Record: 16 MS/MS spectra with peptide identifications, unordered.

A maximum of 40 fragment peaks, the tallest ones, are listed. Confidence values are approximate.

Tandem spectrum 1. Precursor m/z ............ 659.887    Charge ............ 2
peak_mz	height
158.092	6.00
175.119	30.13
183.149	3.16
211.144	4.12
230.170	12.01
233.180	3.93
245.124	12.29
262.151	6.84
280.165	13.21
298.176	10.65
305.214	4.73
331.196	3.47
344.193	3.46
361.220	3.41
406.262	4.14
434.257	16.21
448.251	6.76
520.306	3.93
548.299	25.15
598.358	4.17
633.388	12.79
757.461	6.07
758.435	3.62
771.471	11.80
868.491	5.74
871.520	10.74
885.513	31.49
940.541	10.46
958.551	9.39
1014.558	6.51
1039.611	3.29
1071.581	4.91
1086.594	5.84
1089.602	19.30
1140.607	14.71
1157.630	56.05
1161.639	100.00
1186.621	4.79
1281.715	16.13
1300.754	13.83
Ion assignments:
y1 +R 175.119
y2 +S 262.151
y3 +V 361.220
y4 +S 448.251
y7 +LPL 771.471
y8 +N 885.513
b1 +[+304.2071]-E 434.257
b2 +N 548.299
b4 +LP 758.435
b5 +L 871.520
b6 +S 958.551
y1-NH3 158.092
y2-NH3 245.124
y3-NH3 344.193
y8-NH3 868.491
b6-H2O 940.541
b7-H2O 1039.611
a1 406.262
a2 520.306
a3 633.388
internal LP-CO 183.149
internal LP 211.144
internal PLS-H2O 280.165
internal PLS 298.176
cleaved tag 305.214
First choice: [+304.2071]-ENLPLSVSR
Chance of being right: 0.99

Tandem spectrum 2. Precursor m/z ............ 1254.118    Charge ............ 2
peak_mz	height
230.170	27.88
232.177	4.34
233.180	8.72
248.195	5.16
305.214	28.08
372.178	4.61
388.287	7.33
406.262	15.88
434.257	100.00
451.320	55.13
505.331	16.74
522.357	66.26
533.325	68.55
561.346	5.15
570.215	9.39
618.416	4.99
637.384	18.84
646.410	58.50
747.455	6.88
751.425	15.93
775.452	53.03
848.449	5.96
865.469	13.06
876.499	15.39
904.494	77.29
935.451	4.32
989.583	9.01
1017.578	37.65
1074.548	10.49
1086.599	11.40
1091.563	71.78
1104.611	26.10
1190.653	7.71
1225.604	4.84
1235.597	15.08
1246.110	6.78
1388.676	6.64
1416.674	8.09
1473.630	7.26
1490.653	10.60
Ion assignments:
y1 +K[+304.2071] 451.320
y2 +A 522.357
y3 +D 637.384
y4 +N 751.425
y5 +N 865.469
y7 +PE 1091.563
y10 +SC[+45.9877]Y 1490.653
b1 +[+304.2071]-E 434.257
b2 +V 533.325
b3 +L 646.410
b4 +E 775.452
b5 +E 904.494
b6 +I 1017.578
b7 +S 1104.611
b9 +C[+45.9877]Y 1416.674
y5-NH3 848.449
y7-NH3 1074.548
y10-NH3 1473.630
b7-H2O 1086.599
b8-H2O 1235.597
a1 406.262
a2 505.331
a3 618.416
a4 747.455
a5 876.499
a6 989.583
a9 1388.676
internal LEE 372.178
internal PENND 570.215
cleaved tag 305.214
First choice: [+304.2071]-EVLEEISC[+45.9877]YPENNDAK[+304.2071]
Chance of being right: 0.90

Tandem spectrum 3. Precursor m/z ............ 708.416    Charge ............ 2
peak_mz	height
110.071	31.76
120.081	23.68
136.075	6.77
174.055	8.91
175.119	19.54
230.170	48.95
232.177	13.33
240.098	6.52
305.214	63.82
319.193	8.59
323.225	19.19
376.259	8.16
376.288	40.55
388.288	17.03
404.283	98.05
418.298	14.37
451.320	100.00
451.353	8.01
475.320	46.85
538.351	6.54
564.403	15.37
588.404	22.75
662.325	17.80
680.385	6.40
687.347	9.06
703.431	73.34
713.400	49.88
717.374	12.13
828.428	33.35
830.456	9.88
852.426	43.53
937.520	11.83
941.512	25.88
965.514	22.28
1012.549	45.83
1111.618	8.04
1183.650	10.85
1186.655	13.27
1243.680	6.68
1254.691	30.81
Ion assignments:
y1 +K[+304.2071] 451.320
y2 +I 564.403
y3 +C[+45.9877] 713.400
y4 +D 828.428
y5 +L 941.512
y6 +A 1012.549
b1 +[+304.2071]-V 404.283
b2 +A 475.320
b3 +L 588.404
b4 +D 703.431
b5 +C[+45.9877] 852.426
b6 +I 965.514
a1 376.288
a6 937.520
cleaved tag 305.214
First choice: [+304.2071]-VALDC[+45.9877]IK[+304.2071]
Chance of being right: 0.90

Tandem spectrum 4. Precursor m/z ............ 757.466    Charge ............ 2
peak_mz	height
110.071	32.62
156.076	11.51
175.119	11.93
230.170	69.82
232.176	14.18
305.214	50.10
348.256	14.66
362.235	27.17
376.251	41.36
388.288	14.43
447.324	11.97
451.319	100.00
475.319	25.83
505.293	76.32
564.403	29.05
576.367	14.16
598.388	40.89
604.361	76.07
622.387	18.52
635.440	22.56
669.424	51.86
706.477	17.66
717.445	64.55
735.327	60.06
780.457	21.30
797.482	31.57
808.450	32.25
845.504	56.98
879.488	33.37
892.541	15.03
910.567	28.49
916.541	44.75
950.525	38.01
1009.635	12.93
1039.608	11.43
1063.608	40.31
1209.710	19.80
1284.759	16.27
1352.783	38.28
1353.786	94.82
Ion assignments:
y1 +K[+304.2071] 451.319
y2 +L 564.403
y3 +A 635.440
y4 +A 706.477
y6 +GE 892.541
y7 +F 1039.608
b1 +[+304.2071]-G 362.235
b2 +L 475.319
b3 +F 622.387
b5 +GE 808.450
b6 +A 879.488
b7 +A 950.525
b8 +L 1063.608
a2 447.324
a5 780.457
cleaved tag 305.214
First choice: [+304.2071]-GLFGEAALK[+304.2071]
Chance of being right: 0.98
Likely also present: [+304.2071]-AEVLQAFK[+304.2071], charge 2, m/z 757.47; its peaks: b2 505.293, y2 598.388, b3 604.361, y3 669.424, b4 717.445, y4 797.482, b5 845.504, y5 910.567, b6 916.541, y6 1009.635

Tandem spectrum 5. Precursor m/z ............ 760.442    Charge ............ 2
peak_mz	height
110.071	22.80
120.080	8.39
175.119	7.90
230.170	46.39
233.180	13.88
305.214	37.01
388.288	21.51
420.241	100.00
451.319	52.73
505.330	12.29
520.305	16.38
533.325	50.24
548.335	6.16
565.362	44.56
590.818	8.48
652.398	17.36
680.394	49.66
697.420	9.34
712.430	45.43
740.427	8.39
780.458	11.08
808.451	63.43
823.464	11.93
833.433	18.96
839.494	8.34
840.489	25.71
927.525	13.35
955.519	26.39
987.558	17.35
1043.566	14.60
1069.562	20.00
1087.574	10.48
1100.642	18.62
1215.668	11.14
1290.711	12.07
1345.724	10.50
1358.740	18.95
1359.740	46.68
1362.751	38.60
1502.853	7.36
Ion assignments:
y1 +K[+304.2071] 451.319
y2 +N 565.362
y3 +F 712.430
y4 +Q 840.489
y5 +F 987.558
y6 +L 1100.642
b1 +[+304.2071]-D 420.241
b2 +L 533.325
b3 +F 680.394
b4 +Q 808.451
b5 +F 955.519
b6 +N 1069.562
y2-NH3 548.335
y4-NH3 823.464
a2 505.330
a3 652.398
a4 780.458
a5 927.525
imm(F) 120.080
cleaved tag 305.214
First choice: [+304.2071]-DLFQFNK[+304.2071]
Chance of being right: 0.99

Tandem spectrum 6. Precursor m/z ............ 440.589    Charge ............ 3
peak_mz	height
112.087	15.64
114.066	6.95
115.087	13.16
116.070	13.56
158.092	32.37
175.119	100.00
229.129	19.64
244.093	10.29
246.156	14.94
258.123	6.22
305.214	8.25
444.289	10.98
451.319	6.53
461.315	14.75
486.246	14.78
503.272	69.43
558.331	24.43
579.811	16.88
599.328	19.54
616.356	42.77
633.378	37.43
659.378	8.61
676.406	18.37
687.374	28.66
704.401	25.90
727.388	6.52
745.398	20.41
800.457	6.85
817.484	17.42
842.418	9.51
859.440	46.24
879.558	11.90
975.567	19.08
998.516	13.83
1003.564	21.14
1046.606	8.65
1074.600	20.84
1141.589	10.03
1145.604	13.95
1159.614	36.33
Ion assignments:
y1 +R 175.119
y2 +A 246.156
y4 +WA 503.272
y5 +L 616.356
y6 +E 745.398
y7 +N 859.440
b1 +[+304.2071]-R 461.315
b3 +NE 704.401
b4 +L 817.484
b5 +W 1003.564
b6 +A 1074.600
y1-NH3 158.092
y2-NH3 229.129
y4-NH3 486.246
y5-NH3 599.328
y6-H2O 727.388
y7-NH3 842.418
b2-NH3 558.331
b3-NH3 687.374
b4-NH3 800.457
a3 676.406
a5 975.567
a6 1046.606
internal NE 244.093
internal WA 258.123
imm(R-NH3) 112.087
cleaved tag 305.214
First choice: [+304.2071]-RNELWAAR
Chance of being right: 0.99

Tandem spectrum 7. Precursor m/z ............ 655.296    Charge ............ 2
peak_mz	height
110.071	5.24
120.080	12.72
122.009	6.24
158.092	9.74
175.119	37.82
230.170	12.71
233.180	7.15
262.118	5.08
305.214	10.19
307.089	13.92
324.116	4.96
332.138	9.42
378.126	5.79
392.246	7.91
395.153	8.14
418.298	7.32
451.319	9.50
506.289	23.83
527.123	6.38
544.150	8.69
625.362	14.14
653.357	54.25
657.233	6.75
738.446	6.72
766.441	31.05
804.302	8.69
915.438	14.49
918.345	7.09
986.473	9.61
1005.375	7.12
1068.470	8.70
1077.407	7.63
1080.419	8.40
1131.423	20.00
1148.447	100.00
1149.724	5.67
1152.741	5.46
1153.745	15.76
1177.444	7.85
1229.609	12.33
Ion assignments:
y1 +R 175.119
y2 +C[+45.9877] 324.116
y3 +A 395.153
y4 +C[+45.9877] 544.150
y5 +I 657.233
y6 +F 804.302
y7 +N 918.345
b1 +[+304.2071]-S 392.246
b2 +N 506.289
b3 +F 653.357
b4 +I 766.441
b5 +C[+45.9877] 915.438
b6 +A 986.473
y1-NH3 158.092
y2-NH3 307.089
y3-NH3 378.126
y4-NH3 527.123
a3 625.362
a4 738.446
internal NF 262.118
imm(F) 120.080
cleaved tag 305.214
First choice: [+304.2071]-SNFIC[+45.9877]AC[+45.9877]R
Chance of being right: 0.90

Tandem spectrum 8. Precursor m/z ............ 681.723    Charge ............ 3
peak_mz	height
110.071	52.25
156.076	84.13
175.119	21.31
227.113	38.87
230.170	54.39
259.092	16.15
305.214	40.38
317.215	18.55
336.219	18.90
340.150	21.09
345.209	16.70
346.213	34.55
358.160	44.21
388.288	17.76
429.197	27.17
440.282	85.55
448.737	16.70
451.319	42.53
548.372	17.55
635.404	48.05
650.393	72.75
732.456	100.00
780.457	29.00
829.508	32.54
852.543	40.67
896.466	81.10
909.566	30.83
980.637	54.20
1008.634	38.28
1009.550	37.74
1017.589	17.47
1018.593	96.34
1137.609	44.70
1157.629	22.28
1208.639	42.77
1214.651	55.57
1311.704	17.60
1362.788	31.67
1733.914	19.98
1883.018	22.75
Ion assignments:
y1 +K[+304.2071] 451.319
y3 +PS 635.404
y4 +P 732.456
y5 +P 829.508
b2 +[+304.2071]-K[+304.2071]D 852.543
b3 +G 909.566
b4 +V 1008.634
b5 +C[+45.9877] 1157.629
b6 +G 1214.651
b7 +P 1311.704
a4 980.637
cleaved tag 305.214
First choice: [+304.2071]-K[+304.2071]DGVC[+45.9877]GPPPSK[+304.2071]
Chance of being right: 0.90

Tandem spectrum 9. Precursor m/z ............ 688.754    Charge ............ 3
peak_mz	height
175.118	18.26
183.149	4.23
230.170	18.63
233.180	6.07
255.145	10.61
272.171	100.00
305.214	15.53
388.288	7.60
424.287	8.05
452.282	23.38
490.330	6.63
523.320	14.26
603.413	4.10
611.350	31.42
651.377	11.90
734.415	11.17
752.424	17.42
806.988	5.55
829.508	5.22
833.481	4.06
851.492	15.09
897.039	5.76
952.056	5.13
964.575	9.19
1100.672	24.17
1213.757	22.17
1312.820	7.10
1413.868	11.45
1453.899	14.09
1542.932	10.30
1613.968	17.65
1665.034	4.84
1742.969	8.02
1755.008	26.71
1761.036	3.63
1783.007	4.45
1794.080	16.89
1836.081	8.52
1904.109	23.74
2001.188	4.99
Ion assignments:
y1 +R 175.118
y2 +P 272.171
y5 +PIE 611.350
y7 +GK[+304.2071] 1100.672
y8 +I 1213.757
y9 +V 1312.820
y10 +T 1413.868
y12^2 +AQ 806.988
b1 +[+304.2071]-F 452.282
b2 +A 523.320
b3 +Q 651.377
b4 +T 752.424
b5 +V 851.492
b6 +I 964.575
b8 +GK[+304.2071] 1453.899
b11^2 +PIE 897.039
y2-NH3 255.145
b4-H2O 734.415
b5-H2O 833.481
a1 424.287
internal GK[+304.2071] 490.330
internal IGK[+304.2071] 603.413
cleaved tag 305.214
First choice: [+304.2071]-FAQTVIGK[+304.2071]PIEPR
Chance of being right: 0.99

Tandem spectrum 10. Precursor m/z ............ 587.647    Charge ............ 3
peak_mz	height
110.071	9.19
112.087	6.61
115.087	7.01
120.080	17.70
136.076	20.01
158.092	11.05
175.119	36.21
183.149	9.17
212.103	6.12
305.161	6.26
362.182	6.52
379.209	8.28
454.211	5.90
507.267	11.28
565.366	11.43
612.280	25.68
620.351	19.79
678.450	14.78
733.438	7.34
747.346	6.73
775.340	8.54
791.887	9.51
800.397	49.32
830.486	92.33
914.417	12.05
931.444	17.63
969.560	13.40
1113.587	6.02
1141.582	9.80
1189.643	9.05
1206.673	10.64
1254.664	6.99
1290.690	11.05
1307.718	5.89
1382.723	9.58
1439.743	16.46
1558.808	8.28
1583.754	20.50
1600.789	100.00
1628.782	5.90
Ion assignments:
y1 +R 175.119
y3 +GF 379.209
y4 +Q 507.267
y5 +L 620.351
y6 +I 733.438
y7 +P 830.486
y10 +GYR 1206.673
y11 +T 1307.718
b1 +[+304.2071]-C[+45.9877] 454.211
b3 +TG 612.280
b4 +Y 775.340
b5 +R 931.444
b7 +PI 1141.582
b8 +L 1254.664
b9 +Q 1382.723
b10 +G 1439.743
y1-NH3 158.092
y2-NH3 305.161
y3-NH3 362.182
y8-NH3 969.560
y10-NH3 1189.643
y11-NH3 1290.690
b5-NH3 914.417
a4 747.346
a7 1113.587
imm(R-NH3) 112.087
imm(F) 120.080
imm(Y) 136.076
First choice: [+304.2071]-C[+45.9877]TGYRPILQGFR
Chance of being right: 0.90

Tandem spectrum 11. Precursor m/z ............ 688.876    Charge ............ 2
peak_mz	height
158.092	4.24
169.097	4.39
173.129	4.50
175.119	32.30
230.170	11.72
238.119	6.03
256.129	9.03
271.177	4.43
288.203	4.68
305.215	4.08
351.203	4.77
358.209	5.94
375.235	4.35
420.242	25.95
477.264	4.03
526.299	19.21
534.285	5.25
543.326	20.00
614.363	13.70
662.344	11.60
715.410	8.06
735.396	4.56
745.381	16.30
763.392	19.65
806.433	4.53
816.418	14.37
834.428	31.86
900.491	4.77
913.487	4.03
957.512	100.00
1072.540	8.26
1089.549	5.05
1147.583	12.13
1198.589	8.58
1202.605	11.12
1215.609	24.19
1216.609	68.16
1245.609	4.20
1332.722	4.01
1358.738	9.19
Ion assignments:
y1 +R 175.119
y2 +I 288.203
y3 +S 375.235
y5 +PA 543.326
y6 +A 614.363
y7 +T 715.410
y7^2 358.209
y9 +GQ 900.491
y10 +G 957.512
b1 +[+304.2071]-D 420.242
b2 +G 477.264
b3 +G 534.285
b4 +Q 662.344
b5 +T 763.392
b6 +A 834.428
b9 +PAS 1089.549
y1-NH3 158.092
y2-NH3 271.177
y5-NH3 526.299
b5-H2O 745.381
b6-H2O 816.418
a5 735.396
a6 806.433
internal AP 169.097
internal PAS-H2O 238.119
internal PAS 256.129
cleaved tag 305.215
First choice: [+304.2071]-DGGQTAPASIR
Chance of being right: 0.99

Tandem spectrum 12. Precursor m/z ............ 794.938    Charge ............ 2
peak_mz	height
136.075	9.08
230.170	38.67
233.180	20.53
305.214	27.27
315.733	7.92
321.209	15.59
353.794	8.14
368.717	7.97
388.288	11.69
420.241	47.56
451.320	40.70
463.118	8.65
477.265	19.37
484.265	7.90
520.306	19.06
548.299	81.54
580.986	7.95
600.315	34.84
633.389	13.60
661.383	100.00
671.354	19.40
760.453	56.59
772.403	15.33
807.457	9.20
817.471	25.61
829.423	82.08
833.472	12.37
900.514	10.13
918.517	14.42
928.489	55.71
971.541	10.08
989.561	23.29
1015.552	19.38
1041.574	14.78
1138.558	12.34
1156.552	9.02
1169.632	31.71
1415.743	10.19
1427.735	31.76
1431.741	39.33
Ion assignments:
y1 +K[+304.2071] 451.320
y2 +C[+45.9877] 600.315
y3 +A 671.354
y4 +T 772.403
y5 +G 829.423
y6 +V 928.489
y7 +I 1041.574
y9 +GA 1169.632
b1 +[+304.2071]-D 420.241
b2 +G 477.265
b3 +A 548.299
b4 +I 661.383
b5 +V 760.453
b6 +G 817.471
b7 +T 918.517
b8 +A 989.561
b9 +C[+45.9877] 1138.558
b7-H2O 900.514
b8-H2O 971.541
a3 520.306
a4 633.389
cleaved tag 305.214
First choice: [+304.2071]-DGAIVGTAC[+45.9877]K[+304.2071]
Chance of being right: 0.90

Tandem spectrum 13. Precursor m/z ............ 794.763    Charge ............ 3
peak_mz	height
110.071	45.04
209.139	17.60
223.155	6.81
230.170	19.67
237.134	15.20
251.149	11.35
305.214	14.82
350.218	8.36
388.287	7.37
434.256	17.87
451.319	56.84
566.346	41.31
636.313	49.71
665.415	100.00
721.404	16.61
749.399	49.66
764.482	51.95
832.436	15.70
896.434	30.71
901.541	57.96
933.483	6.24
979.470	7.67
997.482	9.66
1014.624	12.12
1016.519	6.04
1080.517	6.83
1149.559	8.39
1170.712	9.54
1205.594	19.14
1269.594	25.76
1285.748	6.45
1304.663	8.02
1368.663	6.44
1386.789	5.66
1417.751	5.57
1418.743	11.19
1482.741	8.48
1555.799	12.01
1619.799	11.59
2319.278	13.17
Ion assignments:
y1 +K[+304.2071] 451.319
y2 +D 566.346
y3 +V 665.415
y4 +V 764.482
y5 +H 901.541
y6 +I 1014.624
y8 +GV 1170.712
b1 +[+304.2071]-E 434.256
b3 +SD 636.313
b4 +I 749.399
b5 +M[+15.9949] 896.434
b6 +T 997.482
b9 +TNG 1269.594
b10 +V 1368.663
b5-CH4SO 832.436
b6-CH4SO 933.483
b6-H2O 979.470
b7-H2O 1080.517
b9-CH4SO 1205.594
b10-CH4SO 1304.663
b11-CH4SO 1417.751
a4 721.404
internal HV-CO 209.139
internal IH-CO 223.155
internal HV 237.134
internal IH 251.149
internal VIH 350.218
imm(H) 110.071
cleaved tag 305.214
First choice: [+304.2071]-ESDIM[+15.9949]TTNGVIHVVDK[+304.2071]
Chance of being right: 0.99

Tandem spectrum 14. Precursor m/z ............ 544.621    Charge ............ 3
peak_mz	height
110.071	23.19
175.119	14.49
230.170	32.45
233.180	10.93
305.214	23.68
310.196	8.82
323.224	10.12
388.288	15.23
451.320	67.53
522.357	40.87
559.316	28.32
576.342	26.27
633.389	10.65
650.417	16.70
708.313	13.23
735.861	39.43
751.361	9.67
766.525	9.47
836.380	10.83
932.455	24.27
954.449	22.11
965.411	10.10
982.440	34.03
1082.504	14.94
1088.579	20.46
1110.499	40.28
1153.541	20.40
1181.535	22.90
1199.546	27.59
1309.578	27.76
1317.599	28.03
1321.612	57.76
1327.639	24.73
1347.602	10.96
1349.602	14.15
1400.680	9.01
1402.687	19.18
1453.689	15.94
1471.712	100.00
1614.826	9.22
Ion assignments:
y1 +K[+304.2071] 451.320
y2 +A 522.357
y3 +Q 650.417
b2 +[+304.2071]-RD 576.342
b5 +C[+45.9877]QE 982.440
b6 +Q 1110.499
b7 +A 1181.535
y3-NH3 633.389
b2-NH3 559.316
b3-NH3 708.313
b5-NH3 965.411
a5 954.449
a6 1082.504
a7 1153.541
cleaved tag 305.214
First choice: [+304.2071]-RDC[+45.9877]QEQAK[+304.2071]
Chance of being right: 0.90

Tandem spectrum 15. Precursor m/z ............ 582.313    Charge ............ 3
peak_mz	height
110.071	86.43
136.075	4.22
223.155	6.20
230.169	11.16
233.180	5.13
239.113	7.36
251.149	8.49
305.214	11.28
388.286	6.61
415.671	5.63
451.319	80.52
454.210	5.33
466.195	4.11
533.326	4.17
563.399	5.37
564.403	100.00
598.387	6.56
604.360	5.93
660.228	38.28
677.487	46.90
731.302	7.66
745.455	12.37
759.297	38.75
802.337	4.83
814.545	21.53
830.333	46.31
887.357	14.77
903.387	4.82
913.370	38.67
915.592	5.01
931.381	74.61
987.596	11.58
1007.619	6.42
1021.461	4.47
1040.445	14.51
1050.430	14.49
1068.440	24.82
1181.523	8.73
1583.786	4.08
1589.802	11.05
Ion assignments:
y1 +K[+304.2071] 451.319
y2 +L 564.403
y3 +L 677.487
y4 +H 814.545
y5 +T 915.592
b1 +[+304.2071]-C[+45.9877] 454.210
b3 +GC[+45.9877] 660.228
b4 +V 759.297
b5 +A 830.333
b6 +T 931.381
b7 +H 1068.440
b8 +L 1181.523
b6-H2O 913.370
b7-H2O 1050.430
a4 731.302
a5 802.337
a6 903.387
a7 1040.445
internal HL-CO 223.155
internal TH 239.113
internal HL 251.149
imm(H) 110.071
cleaved tag 305.214
First choice: [+304.2071]-C[+45.9877]GC[+45.9877]VATHLLK[+304.2071]
Chance of being right: 0.90

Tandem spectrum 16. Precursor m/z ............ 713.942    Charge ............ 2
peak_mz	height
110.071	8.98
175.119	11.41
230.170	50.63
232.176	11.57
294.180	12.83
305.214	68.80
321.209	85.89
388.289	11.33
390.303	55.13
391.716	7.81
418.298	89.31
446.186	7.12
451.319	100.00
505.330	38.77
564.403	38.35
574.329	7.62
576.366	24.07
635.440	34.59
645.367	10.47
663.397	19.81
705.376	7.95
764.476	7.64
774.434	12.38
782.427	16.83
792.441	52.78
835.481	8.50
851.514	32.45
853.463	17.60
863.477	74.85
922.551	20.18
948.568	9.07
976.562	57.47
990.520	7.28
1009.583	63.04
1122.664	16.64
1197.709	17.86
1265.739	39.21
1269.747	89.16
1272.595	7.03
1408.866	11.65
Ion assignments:
y1 +K[+304.2071] 451.319
y2 +L 564.403
y3 +A 635.440
y4 +E 764.476
y5 +S 851.514
y6 +A 922.551
y7 +S 1009.583
b1 +[+304.2071]-I 418.298
b2 +S 505.330
b3 +A 576.366
b4 +S 663.397
b5 +E 792.441
b6 +A 863.477
b7 +L 976.562
b5-H2O 774.434
a1 390.303
a6 835.481
a7 948.568
cleaved tag 305.214
First choice: [+304.2071]-ISASEALK[+304.2071]
Chance of being right: 0.99

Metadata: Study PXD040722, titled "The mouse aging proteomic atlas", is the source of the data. The biological material was derived from Mus musculus. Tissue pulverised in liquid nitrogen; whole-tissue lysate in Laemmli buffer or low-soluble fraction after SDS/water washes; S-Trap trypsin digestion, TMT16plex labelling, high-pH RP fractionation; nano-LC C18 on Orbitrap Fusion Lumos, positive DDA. Enzyme: trypsin. Spectra were acquired on Orbitrap Fusion Lumos.